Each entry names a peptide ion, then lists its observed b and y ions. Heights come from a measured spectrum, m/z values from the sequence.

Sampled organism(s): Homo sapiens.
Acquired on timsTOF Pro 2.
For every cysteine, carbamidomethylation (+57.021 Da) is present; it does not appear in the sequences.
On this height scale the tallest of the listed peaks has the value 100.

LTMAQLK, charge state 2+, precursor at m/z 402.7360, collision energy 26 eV
215.139/19 (b2)
260.197/15 (y2)
388.255/27 (y3)
459.293/23 (y4)
545.275/15 (b5)
590.333/100 (y5)
658.359/9 (b6)
691.381/59 (y6)

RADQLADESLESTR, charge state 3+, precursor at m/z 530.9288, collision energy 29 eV
276.167/24 (y2)
292.661/29 (b5 2+)
343.172/32 (b3)
346.682/23 (y6 2+)
363.199/45 (y3)
471.231/35 (b4)
492.241/100 (y4)
493.731/32 (b9 2+)
584.315/25 (b5)
605.325/17 (y5)
655.352/28 (b6)
658.310/7 (b12 2+)
692.357/70 (y6)
770.379/50 (b7)
821.400/25 (y7)
899.422/15 (b8)
936.427/45 (y8)
986.454/15 (b9)
1007.464/3 (y9)
1099.538/3 (b10)

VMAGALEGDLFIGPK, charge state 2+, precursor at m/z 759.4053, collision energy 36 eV
231.116/25 (b2)
244.166/21 (y2)
301.187/42 (y3)
302.153/29 (b3)
359.175/4 (b4)
414.271/23 (y4)
430.212/23 (b5)
543.296/26 (b6)
561.340/40 (y5)
672.339/53 (b7)
674.424/25 (y6)
729.360/22 (b8)
789.451/29 (y7)
844.387/14 (b9)
846.472/82 (y8)
957.471/10 (b10)
975.515/100 (y9)
1088.599/63 (y10)
1104.539/25 (b11)
1159.636/29 (y11)
1216.657/38 (y12)
1217.623/9 (b12)
1274.645/11 (b13)
1287.694/29 (y13)

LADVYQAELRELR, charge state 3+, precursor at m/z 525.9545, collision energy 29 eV
287.177/5 (y4 2+)
288.203/8 (y2)
300.155/6 (b3)
343.719/5 (y5 2+)
399.224/1 (b4)
408.240/3 (y6 2+)
417.246/6 (y3)
443.759/4 (y7 2+)
507.788/8 (y8 2+)
562.287/6 (b5)
573.347/1 (y4)
580.309/4 (b10 2+)
589.320/36 (y9 2+)
638.854/28 (y10 2+)
686.431/3 (y5)
696.367/100 (y11 2+)
701.372/4 (b12 2+)
731.886/75 (y12 2+)
761.383/3 (b7)
815.473/2 (y6)
886.510/5 (y7)
890.425/3 (b8)
1003.509/2 (b9)
1177.632/2 (y9)
1288.653/1 (b11)
1391.728/3 (y11)

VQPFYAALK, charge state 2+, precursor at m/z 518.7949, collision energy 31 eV
228.134/6 (b2)
260.197/6 (y2)
331.234/9 (y3)
402.271/16 (y4)
565.334/11 (y5)
712.403/17 (y6)
809.456/100 (y7)
937.514/7 (y8)

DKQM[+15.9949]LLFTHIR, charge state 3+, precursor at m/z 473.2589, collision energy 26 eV
288.203/97 (y2)
393.735/100 (y6 2+)
425.262/95 (y3)
519.223/77 (b4)
526.310/60 (y4)
673.378/67 (y5)
786.462/65 (y6)

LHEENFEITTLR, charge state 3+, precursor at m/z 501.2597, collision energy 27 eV
195.129/37 (y3 2+)
251.150/16 (b2)
288.203/28 (y2)
380.193/41 (b3)
389.251/85 (y3)
490.298/87 (y4)
509.235/42 (b4)
557.264/39 (b9 2+)
603.382/95 (y5)
623.278/100 (b5)
732.425/26 (y6)
770.347/42 (b6)
879.493/18 (y7)
899.389/23 (b7)
1012.473/12 (b8)

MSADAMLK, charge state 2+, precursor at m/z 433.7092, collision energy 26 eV
219.080/23 (b2)
260.197/19 (y2)
391.237/5 (y3)
462.274/16 (y4)
476.181/32 (b5)
577.301/20 (y5)
648.339/56 (y6)
735.371/100 (y7)

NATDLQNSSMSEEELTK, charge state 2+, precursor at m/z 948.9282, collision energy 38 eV
248.160/11 (y2)
287.135/94 (b3)
402.162/100 (b4)
490.287/65 (y4)
515.246/58 (b5)
619.330/68 (y5)
643.305/21 (b6)
748.372/39 (y6)
757.348/40 (b7)
835.404/72 (y7)
844.380/76 (b8)
931.412/49 (b9)
966.445/26 (y8)
1053.477/36 (y9)
1062.452/57 (b10)
1140.509/81 (y10)
1254.552/35 (y11)
1382.610/52 (y12)
1495.694/60 (y13)
1610.721/26 (y14)
1649.696/41 (b15)